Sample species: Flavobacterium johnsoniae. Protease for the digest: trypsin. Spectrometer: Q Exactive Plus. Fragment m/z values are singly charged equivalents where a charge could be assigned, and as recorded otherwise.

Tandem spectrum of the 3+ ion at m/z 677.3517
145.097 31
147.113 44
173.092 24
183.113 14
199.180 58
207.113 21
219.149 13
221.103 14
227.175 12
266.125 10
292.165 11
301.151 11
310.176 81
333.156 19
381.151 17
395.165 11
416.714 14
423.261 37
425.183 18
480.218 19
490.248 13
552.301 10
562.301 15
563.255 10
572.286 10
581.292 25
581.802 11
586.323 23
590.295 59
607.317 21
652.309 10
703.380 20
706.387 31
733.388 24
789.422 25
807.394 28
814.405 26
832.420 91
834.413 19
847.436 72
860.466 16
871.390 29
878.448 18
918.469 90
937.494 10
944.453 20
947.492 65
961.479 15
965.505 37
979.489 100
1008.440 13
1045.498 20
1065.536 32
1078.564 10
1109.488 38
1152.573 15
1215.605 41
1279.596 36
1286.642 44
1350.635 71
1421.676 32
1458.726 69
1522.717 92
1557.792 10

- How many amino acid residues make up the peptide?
  A total of 18 residues.

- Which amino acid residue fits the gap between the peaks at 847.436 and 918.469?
  A difference of 71.033 is observed; it matches alanine (A), residue mass 71.037.

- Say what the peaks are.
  {"147.113": "y1+", "310.176": "y2+", "423.261": "y3+", "586.323": "y4+", "733.388": "y5+", "847.436": "y6+", "918.469": "y7+", "1065.536": "y8+", "1152.573": "y9+", "227.175": "b2+", "607.317": "b6+", "706.387": "b7+", "965.505": "b10+", "292.165": "y2-H2O+", "789.422": "b8-H2O+", "860.466": "b9-H2O+", "947.492": "b10-H2O+", "199.180": "a2+", "266.125": "internal AGH", "333.156": "internal FAN", "381.151": "internal AGHD", "425.183": "internal NFY"}

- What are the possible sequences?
  IIAGHDVTASFANFYLYK
How sure: near certain
Close rivals: none

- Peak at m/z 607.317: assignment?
  The annotation at m/z 607.317 is b6+, which stands for the first 6 residues (IIAGHD), charge 1+.

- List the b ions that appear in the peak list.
  b2, b6, b7 and b10.